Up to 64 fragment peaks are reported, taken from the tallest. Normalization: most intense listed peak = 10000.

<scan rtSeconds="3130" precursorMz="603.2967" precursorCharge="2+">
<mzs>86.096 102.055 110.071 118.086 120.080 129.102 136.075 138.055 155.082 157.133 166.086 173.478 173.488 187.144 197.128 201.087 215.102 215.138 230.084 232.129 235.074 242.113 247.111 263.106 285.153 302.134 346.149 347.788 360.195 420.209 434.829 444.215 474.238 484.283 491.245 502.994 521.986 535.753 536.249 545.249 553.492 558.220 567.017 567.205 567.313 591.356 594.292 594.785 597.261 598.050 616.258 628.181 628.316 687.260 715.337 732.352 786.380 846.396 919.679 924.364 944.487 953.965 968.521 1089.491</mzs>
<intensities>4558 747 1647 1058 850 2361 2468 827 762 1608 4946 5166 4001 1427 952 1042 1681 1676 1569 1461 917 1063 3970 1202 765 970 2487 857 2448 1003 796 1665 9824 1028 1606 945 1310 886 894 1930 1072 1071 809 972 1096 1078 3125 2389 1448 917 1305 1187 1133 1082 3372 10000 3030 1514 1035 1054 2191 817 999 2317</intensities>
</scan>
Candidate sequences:
1. VM(+15.99)LNPGSATSNV, 99%
Calculated mass: 1204.5758 Da
Precursor error: +2.5 ppm
Cleavages seen: 8 of 11
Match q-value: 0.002
Order not shown by the fragments: V1-M2, P5-G6, T9-S10
Labelled peaks:
118.086 y1 +V
232.129 y2 +N
420.209 y4 +TS
491.245 y5 +A
732.352 y8 +PGS
846.396 y9 +N
247.111 b2 +VM(+15.99)
360.195 b3 +L
474.238 b4 +N
628.316 b6 +PG
715.337 b7 +S
786.380 b8 +A
215.102 y2-NH3
302.134 y3-NH3
1089.491 y11-NH3
594.292 precursor-H2O++
594.785 precursor-NH3++
155.082 int(PG)
242.113 int(PGS)
86.096 immonium L/I

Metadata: Sampled organism(s): Homo sapiens. Was there a digestion step? No, the peptides were measured without protease treatment. For these measurements the instrument was Orbitrap Fusion and fragmentation was done by HCD.